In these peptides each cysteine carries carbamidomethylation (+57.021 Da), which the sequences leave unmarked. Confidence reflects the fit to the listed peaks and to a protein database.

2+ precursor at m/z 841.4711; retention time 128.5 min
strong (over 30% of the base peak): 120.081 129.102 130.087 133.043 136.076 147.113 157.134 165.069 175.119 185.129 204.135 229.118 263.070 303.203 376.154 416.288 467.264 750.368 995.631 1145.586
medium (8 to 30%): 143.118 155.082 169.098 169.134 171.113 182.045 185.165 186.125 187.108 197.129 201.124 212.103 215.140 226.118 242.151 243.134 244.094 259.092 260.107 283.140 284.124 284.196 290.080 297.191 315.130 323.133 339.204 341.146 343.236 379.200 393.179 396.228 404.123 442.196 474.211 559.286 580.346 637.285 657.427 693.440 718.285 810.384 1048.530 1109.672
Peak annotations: {"b2": 185.129, "y1": 147.113, "y2": 204.135, "y9": 995.631, "y1-H2O": 129.102, "y1-NH3": 130.087, "immonium C(cam)": 133.043, "y3": 303.203, "a2": 157.134, "int. PQIQ": 467.264, "y4": 416.288, "int. CEN": 404.123, "int. PQIQI": 580.346, "int. ENP": 341.146, "b3": 284.196, "y6": 657.427, "int. PQI": 339.204, "y10": 1109.672, "int. ENP-H2O": 323.133, "y2-H2O": 186.125, "y2-NH3": 187.108}
Ranked matches:
#1 IAVCENPQIQILVGK, probability 99%
Mods: only the fixed ones | Chemical formula: C74H128N20O22S | Error: +2.6 ppm | Share of listed intensity explained: 42% | Bonds covered: 9 of 14 | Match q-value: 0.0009 | From protein: DUF1525 domain-containing protein (d1054.10, Q18943) | Position in protein: 92-106 | Measured neutral mass: 1680.928 Da | Specificity: one end was not made by the enzyme | Order not fixed by the main ion series: I1-A2, C4-E5, P7-I9, Q10-I11

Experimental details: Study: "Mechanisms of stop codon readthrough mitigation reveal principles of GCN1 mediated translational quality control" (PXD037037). The study covers Caenorhabditis elegans and Homo sapiens. Digestion: trypsin. Mass spectrometer Q Exactive HF, fragmentation HCD.